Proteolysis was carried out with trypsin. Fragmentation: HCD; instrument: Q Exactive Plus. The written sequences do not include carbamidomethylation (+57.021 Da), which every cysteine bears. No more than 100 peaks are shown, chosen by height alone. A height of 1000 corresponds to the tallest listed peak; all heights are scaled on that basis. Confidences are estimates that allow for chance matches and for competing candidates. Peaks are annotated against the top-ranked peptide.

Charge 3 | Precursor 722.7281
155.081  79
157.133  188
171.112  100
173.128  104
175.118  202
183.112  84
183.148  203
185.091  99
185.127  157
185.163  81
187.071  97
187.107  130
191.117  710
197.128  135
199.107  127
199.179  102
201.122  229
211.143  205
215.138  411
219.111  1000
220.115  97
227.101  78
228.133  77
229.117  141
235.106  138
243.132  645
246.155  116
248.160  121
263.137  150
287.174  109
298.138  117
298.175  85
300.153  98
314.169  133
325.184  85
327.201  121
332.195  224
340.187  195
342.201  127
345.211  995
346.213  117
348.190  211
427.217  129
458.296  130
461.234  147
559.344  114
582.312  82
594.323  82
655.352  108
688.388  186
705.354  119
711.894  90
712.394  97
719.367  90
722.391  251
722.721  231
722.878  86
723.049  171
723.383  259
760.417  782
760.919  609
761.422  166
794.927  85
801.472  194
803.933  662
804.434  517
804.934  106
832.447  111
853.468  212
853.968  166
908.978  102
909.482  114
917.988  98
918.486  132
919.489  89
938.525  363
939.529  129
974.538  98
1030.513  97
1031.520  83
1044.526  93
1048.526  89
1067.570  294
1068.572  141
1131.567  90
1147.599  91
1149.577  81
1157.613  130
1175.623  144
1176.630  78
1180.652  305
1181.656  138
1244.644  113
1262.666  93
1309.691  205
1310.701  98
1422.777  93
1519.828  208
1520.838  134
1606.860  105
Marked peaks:
ion	m/z
y2	248.160
y3	345.211
y4	458.296
y5	559.344
y6	688.388
y7	801.472
y8	938.525
y9	1067.570
y10	1180.652
y11	1309.691
y11++	655.352
y12	1422.777
y12++	711.894
y13	1519.828
y13++	760.417
y14	1606.860
y14++	803.933
y15++	853.468
y16++	917.988
y17++	974.538
b2	219.111
b3	332.195
b4	461.234
y3-H2O	327.201
y10-NH3++	582.312
y14-H2O++	794.927
y16-H2O++	908.978
a2	191.117
precursor+++	722.721
internal-AL-CO	157.133
internal-PT-CO	171.112
internal-PL-CO	183.148
internal-SP	185.091
internal-AL	185.127
internal-VS	187.107
internal-TL-H2O	197.128
internal-PT	199.107
internal-EV-CO	201.122
internal-PL	211.143
internal-TL	215.138
internal-EV	229.117
internal-LE	243.132
internal-SPL	298.175
internal-ALE	314.169
internal-PLE	340.187
internal-LEV	342.201
internal-SPLE	427.217
internal-PLELEH	719.367
b2 iso1	220.115
y3 iso1	346.213
y12++ iso1	712.394
precursor+++ iso1	723.049
precursor+++ iso2	723.383
y13++ iso1	760.919
y13++ iso2	761.422
y14++ iso1	804.434
y14++ iso2	804.934
y15++ iso1	853.968
y16-H2O++ iso1	909.482
y16++ iso1	918.486
y8 iso1	939.529
y9 iso1	1068.572
y10 iso1	1181.656
y11 iso1	1310.701
y13 iso1	1520.838
Best match: FALEVSPLELEHIETLPTK
Confidence: confident, 99%
Chemical formula: C100H160N22O31
Calculated mass: 2165.1620 Da
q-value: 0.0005
Measured neutral mass: 2165.162 Da